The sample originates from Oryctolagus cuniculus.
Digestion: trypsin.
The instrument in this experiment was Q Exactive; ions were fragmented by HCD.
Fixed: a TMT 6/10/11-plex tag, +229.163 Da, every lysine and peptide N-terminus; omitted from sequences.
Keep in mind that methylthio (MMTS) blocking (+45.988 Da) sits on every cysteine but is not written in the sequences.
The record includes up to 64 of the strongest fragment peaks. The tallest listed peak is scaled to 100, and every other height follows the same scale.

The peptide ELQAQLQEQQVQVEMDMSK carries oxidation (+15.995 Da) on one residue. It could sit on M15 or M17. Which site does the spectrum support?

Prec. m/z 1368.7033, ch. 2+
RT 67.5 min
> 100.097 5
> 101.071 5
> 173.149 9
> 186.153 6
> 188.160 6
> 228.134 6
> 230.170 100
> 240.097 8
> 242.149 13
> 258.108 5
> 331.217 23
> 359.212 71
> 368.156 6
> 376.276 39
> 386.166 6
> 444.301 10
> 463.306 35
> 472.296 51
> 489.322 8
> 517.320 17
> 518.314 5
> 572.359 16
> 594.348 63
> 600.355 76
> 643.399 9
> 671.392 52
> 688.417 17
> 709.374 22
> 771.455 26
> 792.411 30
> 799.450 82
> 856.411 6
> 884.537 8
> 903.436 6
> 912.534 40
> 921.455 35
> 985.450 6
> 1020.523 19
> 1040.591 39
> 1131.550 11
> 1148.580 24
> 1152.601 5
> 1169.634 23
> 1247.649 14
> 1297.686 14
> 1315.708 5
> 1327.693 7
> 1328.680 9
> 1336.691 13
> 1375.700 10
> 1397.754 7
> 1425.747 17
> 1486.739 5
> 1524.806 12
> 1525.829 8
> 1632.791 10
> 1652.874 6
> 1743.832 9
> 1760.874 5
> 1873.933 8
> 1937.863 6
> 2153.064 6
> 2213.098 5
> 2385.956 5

The site is M15, and the peptide is written ELQAQLQEQQVQVEM[Oxidation]DMSK. What is seen for y3+ at 594.348 and y4+ at 709.374 fits M15 and does not fit M17.

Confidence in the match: high
Explained peaks: {"230.170": "whole tag", "799.450": "b5+", "600.355": "b3+", "359.212": "b1+", "594.348": "y3+", "671.392": "b4+", "472.296": "b2+", "912.534": "b6+", "1040.591": "b7+", "376.276": "y1+", "921.455": "y6-CH4SO+", "463.306": "y2+", "792.411": "y5-CH4SO+", "771.455": "a5+", "1148.580": "y8-CH4SO+", "331.217": "a1+", "1169.634": "b8+", "709.374": "y4+", "1020.523": "y7-CH4SO+", "1425.747": "b10+", "572.359": "a3+", "1247.649": "y9-CH4SO+", "1297.686": "b9+", "1336.691": "p-CH4SO++", "242.149": "LQ internal", "1524.806": "b11+", "444.301": "a2+", "1375.700": "y10-CH4SO+", "643.399": "a4+", "240.097": "QE-H2O internal", "884.537": "a6+", "1397.754": "a10+", "856.411": "y5+", "985.450": "y6+", "1652.874": "b12+", "368.156": "QEQ-H2O internal", "386.166": "QEQ internal", "228.134": "QV internal", "1760.874": "y13-CH4SO+", "101.071": "imm. Q", "1152.601": "b8-NH3+", "258.108": "QE internal"}